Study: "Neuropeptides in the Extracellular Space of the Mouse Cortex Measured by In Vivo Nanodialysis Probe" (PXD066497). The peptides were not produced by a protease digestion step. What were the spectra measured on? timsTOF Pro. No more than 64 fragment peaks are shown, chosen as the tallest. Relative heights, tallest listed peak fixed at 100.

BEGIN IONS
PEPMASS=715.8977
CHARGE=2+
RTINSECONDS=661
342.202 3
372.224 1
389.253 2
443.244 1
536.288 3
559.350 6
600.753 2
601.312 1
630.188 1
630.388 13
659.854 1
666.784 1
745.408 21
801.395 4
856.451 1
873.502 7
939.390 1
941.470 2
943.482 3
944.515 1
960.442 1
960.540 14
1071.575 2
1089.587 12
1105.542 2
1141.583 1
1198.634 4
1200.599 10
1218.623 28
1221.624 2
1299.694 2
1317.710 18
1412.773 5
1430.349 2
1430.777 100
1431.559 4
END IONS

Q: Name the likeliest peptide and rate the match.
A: LVEESKDAGIRTL
Assignment confidence: very high, 99%

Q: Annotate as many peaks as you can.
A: y3+ = 389.253; y5+ = 559.350; y6+ = 630.388; y7+ = 745.408; y8+ = 873.502; y9+ = 960.540; y10+ = 1089.587; y11+ = 1218.623; y12+ = 1317.710; b3+ = 342.202; b7+ = 801.395; b11+ = 1198.634; b12+ = 1299.694; y3-NH3+ = 372.224; y10-H2O+ = 1071.575; y10-H2O++ = 536.288; y11-H2O+ = 1200.599; y11-NH3++ = 601.312; prec+ = 1430.777

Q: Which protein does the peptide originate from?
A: Synaptosomal-associated protein 25 (Snap25, P60879), residues 35 to 47.

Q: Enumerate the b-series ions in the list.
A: b3, b7, b11 and b12.

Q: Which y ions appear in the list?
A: y3, y5, y6, y7, y8, y9, y10, y11 and y12.

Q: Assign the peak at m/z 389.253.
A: The ion observed at m/z 389.253 is y3+. It represents the last 3 residues (RTL), charge 1+.